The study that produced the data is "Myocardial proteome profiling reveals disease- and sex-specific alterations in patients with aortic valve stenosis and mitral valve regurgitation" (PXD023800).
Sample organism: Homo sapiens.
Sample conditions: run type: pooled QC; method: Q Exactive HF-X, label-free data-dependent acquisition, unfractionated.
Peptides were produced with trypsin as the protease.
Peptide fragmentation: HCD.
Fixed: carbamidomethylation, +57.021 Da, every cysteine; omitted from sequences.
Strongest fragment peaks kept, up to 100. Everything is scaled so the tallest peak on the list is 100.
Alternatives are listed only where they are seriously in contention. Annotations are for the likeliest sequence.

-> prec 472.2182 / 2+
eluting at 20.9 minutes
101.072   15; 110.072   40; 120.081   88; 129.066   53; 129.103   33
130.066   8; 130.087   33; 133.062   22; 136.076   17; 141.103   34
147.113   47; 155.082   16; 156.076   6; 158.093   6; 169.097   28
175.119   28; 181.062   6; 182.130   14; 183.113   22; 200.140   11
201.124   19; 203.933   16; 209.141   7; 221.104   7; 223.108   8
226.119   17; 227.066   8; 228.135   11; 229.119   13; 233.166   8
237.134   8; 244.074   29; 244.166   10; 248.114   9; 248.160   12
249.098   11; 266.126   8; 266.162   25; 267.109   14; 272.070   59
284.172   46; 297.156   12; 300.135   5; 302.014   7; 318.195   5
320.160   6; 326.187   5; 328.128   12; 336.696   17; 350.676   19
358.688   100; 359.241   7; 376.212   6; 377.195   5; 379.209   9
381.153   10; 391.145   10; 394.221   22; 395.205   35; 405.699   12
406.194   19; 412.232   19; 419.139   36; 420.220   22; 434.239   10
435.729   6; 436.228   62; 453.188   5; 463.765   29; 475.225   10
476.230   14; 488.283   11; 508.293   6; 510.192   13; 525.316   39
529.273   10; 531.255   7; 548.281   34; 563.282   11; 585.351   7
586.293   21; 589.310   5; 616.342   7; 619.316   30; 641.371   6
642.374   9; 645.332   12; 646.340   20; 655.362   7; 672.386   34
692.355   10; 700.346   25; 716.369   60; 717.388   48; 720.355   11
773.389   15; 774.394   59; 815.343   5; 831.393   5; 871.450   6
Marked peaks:
147.113: y1
248.160: y2
434.239: y3
563.282: y4
700.346: y5
350.676: y5^2
381.153: b3
510.192: b4
129.103: y1-H2O
130.087: y1-NH3
405.699: y6-H2O^2
406.194: y6-NH3^2
227.066: b2-NH3
101.072: imm Q
110.072: imm H
Top candidate: DQHEWTK (prob. 70%) or another sequence or form (prob. 30%)